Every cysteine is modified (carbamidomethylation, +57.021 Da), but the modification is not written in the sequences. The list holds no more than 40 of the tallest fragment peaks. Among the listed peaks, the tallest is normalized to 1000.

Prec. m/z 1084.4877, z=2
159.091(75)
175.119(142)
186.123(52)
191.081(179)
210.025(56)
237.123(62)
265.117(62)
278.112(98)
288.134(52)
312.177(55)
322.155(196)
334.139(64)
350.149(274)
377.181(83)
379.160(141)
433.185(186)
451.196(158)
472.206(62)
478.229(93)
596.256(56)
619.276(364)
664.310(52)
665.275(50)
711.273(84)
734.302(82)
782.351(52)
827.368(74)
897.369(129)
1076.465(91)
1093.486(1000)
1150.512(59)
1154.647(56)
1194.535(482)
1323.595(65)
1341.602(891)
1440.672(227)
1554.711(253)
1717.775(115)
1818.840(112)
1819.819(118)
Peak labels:
175.119,y1
312.177,y2
472.206,y3
619.276,y4
734.302,y5
897.369,y6
1093.486,y8
1194.535,y9
1341.602,y10
1440.672,y11
1554.711,y12
1717.775,y13
350.149,b2
451.196,b3
827.368,b6
1076.465,y8-NH3
1323.595,y10-H2O
433.185,b3-H2O
711.273,b5-NH3
322.155,a2
237.123,int. TY-CO
265.117,int. TY
278.112,int. YN
288.134,int. WT
377.181,int. YNV
379.160,int. TYN
478.229,int. TYNV
159.091,imm W
Proposed peptide: YWTYNVFTPVYDFCHR
Conf.: 0.99
Not ruled out: none
Molecular formula: C104H134N24O26S | Share of listed intensity explained: 86% | Measured neutral mass: 2166.961 Da | Order taken from the database: Y1-W2, P9-V10

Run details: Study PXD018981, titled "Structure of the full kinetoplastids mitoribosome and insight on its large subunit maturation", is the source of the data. The study's record names Leishmania tarentolae and Trypanosoma cruzi cruzi. MS/MS acquired on Q Exactive.